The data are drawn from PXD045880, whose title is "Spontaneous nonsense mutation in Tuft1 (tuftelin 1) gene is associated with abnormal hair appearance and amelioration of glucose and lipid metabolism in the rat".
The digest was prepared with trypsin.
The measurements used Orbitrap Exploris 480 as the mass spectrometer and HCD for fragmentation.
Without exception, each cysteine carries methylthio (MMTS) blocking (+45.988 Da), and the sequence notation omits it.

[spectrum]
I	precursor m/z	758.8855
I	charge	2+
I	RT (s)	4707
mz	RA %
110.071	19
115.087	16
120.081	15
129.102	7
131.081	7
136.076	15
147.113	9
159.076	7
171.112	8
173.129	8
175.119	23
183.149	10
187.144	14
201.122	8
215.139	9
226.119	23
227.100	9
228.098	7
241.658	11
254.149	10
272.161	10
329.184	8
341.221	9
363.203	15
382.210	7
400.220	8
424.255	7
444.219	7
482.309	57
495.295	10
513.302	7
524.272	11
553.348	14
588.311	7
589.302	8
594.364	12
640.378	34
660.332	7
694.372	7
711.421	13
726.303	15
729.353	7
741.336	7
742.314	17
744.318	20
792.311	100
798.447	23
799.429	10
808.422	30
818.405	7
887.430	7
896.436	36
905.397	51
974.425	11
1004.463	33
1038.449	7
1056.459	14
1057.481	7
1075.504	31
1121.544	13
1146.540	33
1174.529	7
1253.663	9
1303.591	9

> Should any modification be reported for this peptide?
None.

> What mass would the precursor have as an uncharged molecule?
By the relation M = (m/z − 1.00728) × 2, M is 1515.756 Da.

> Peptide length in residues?
The peptide has 16 residues.

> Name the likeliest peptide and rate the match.
- IGTVAAVLPAGGCGER [near certain, 99%]

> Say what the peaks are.
171.112 (b2), 175.119 (y1), 226.119 (internal-PAG), 254.149 (b3-H2O), 272.161 (b3), 329.184 (internal-GTVA), 424.255 (b5-H2O), 495.295 (b6-H2O), 513.302 (b6), 594.364 (b7-H2O), 792.311 (y8), 905.397 (y9), 1004.463 (y10), 1075.504 (y11), 1146.540 (y12)